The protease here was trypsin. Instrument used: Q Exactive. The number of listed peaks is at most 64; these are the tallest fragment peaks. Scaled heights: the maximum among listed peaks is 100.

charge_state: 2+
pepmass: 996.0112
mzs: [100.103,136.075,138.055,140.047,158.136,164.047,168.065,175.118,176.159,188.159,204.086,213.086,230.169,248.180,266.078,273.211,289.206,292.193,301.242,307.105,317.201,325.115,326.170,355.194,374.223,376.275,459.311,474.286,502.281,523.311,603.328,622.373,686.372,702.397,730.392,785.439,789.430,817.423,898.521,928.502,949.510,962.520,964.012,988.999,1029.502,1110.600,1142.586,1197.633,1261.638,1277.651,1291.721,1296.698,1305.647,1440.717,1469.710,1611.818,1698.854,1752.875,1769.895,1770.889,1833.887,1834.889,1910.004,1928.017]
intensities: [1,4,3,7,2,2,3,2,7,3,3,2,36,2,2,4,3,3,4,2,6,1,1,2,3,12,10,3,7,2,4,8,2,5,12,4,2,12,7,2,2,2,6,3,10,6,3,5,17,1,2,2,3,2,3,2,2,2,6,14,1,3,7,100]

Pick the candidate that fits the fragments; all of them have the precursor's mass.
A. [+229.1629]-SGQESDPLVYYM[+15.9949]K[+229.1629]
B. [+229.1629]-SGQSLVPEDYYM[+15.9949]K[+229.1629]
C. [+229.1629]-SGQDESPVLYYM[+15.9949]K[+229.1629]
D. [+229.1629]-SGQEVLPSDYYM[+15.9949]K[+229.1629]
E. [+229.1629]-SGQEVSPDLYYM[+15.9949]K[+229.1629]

E fits best.

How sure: secure
Peak assignments: 230.169 [intact tag] | 1261.638 [y8+] | 730.392 [b5+] | 376.275 [y1+] | 817.423 [b6+] | 1029.502 [b8+] | 459.311 [y2-CH4SO+] | 622.373 [y3-CH4SO+] | 502.281 [b3+] | 898.521 [y5-CH4SO+] | 1110.600 [y7-CH4SO+] | 317.201 [b1+] | 964.012 [precursor-CH4SO++] | 1197.633 [y8-CH4SO+] | 702.397 [a5+] | 785.439 [y4-CH4SO+] | 136.075 [imm(Y)] | 474.286 [a3+] | 374.223 [b2+] | 1305.647 [b10+] | 1142.586 [b9+] | 289.206 [a1+] | 789.430 [a6+] | 686.372 [y3+] | 962.520 [y5+] | 1296.698 [y9-CH4SO+] | 523.311 [y2+] | 326.170 [internal PDL] | 1277.651 [a10+]